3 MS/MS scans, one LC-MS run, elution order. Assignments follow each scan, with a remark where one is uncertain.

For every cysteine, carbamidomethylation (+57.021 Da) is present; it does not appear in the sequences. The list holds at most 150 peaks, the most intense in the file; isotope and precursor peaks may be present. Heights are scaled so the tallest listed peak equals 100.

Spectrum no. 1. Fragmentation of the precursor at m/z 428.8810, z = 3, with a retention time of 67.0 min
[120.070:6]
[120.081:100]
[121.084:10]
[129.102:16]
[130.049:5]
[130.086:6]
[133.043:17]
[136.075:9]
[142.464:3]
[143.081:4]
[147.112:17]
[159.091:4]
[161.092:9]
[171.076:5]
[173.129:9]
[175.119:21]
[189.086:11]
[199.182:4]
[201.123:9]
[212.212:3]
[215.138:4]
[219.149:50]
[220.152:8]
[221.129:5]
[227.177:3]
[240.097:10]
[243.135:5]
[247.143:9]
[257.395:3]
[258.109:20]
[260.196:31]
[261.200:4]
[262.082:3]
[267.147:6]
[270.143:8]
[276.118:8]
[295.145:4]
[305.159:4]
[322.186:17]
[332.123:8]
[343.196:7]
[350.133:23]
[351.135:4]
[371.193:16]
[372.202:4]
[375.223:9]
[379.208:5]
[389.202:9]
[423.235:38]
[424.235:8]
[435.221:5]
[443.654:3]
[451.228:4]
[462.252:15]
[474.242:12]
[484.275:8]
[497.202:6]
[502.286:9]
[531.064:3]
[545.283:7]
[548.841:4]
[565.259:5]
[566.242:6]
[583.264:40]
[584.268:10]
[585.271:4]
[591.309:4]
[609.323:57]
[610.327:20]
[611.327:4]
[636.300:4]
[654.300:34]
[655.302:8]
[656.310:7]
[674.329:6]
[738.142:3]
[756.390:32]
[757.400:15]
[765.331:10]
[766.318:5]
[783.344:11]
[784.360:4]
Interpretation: TSSLLEACTFR [secure, 99%]
Order not shown by the fragments: T1-S2
Assigned peaks: 120.081 imm(F); 121.084 imm(F) M+1; 133.043 imm(C(cam)); 161.092 a2; 171.076 b2-H2O; 173.129 internal SL-CO; 175.119 y1; 189.086 b2; 199.182 internal LL-CO; 201.123 internal SL; 215.138 internal LE-CO; 227.177 internal LL; 243.135 internal LE; 258.109 b3-H2O; 276.118 b3; 305.159 y2-NH3; 322.186 y2; 371.193 b4-H2O; 389.202 b4; 423.235 y3; 424.235 y3 M+1; 484.275 b5-H2O; 502.286 b5; 565.259 y4-H2O; 566.242 y4-NH3; 583.264 y4; 584.268 y4 M+1; 585.271 y4 M+2; 654.300 y5; 655.302 y5 M+1; 765.331 y6-H2O; 766.318 y6-NH3; 783.344 y6

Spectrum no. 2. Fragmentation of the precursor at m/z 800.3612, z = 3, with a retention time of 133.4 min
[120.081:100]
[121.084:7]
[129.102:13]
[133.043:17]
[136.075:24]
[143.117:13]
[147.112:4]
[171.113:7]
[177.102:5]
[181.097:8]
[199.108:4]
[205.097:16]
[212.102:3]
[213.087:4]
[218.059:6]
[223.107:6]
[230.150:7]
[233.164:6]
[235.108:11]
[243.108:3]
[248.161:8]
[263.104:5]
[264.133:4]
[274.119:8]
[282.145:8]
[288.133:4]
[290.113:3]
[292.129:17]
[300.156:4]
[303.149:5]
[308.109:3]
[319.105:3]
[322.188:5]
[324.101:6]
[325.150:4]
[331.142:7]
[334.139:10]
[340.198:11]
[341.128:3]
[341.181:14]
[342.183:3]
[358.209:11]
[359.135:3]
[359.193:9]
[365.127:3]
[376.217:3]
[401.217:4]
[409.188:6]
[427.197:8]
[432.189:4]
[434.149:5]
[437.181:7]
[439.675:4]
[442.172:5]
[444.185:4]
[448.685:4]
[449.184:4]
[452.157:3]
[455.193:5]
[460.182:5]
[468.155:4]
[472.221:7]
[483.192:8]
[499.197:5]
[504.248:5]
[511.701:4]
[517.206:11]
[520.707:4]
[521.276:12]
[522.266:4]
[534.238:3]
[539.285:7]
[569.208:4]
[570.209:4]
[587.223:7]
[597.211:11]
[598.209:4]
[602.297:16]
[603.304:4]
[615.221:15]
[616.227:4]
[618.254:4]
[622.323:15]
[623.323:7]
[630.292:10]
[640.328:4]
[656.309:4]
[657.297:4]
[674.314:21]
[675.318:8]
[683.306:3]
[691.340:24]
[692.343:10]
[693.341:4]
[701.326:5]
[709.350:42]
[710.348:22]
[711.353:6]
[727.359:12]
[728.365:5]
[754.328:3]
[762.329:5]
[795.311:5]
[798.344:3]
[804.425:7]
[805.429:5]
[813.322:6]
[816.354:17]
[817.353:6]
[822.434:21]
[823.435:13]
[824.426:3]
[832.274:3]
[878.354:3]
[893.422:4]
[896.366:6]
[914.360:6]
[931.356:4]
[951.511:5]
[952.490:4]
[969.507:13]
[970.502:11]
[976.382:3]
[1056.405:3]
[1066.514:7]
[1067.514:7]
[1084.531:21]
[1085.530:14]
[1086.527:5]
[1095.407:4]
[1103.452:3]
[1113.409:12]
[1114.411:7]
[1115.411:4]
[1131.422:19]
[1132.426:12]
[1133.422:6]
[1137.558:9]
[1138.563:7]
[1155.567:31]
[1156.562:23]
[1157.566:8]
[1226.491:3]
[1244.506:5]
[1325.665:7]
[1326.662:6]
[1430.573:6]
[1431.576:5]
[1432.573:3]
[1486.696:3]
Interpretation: unidentified

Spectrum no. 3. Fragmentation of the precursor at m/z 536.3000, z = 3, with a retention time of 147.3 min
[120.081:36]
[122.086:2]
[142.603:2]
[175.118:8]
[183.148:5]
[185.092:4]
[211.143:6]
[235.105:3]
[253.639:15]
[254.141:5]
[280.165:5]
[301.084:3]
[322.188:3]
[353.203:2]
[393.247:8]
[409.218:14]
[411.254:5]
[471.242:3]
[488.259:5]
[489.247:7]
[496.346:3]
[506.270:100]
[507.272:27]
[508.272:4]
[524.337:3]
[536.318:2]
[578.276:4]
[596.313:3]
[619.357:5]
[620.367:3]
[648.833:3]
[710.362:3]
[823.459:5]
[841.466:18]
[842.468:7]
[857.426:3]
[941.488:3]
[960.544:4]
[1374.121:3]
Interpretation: LPLSITTDFIPSFR [secure, 99%]
Order not shown by the fragments: L1-P2, L3-S4, T6-D8
Assigned peaks: 120.081 imm(F); 175.118 y1; 183.148 a2; 185.092 internal PS; 211.143 b2; 235.105 internal SF; 253.639 y4²⁺; 254.141 y4²⁺ M+1; 322.188 y2; 393.247 b4-H2O; 409.218 y3; 411.254 b4; 488.259 y4-H2O; 489.247 y4-NH3; 496.346 a5; 506.270 y4; 507.272 y4 M+1; 508.272 y4 M+2; 524.337 b5; 619.357 y5; 823.459 b8-H2O; 841.466 b8; 842.468 b8 M+1

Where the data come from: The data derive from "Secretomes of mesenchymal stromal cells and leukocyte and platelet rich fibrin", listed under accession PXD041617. Biological source: Homo sapiens. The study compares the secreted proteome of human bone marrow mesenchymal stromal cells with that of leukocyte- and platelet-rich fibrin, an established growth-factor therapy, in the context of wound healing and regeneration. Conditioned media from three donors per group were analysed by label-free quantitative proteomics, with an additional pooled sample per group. Sample details: material: L-PRF conditioned medium; extract: conditioned medium, 3 kDa ultrafiltration. Proteolysis: trypsin. The measurements used LTQ Orbitrap Elite as the mass spectrometer and HCD for fragmentation.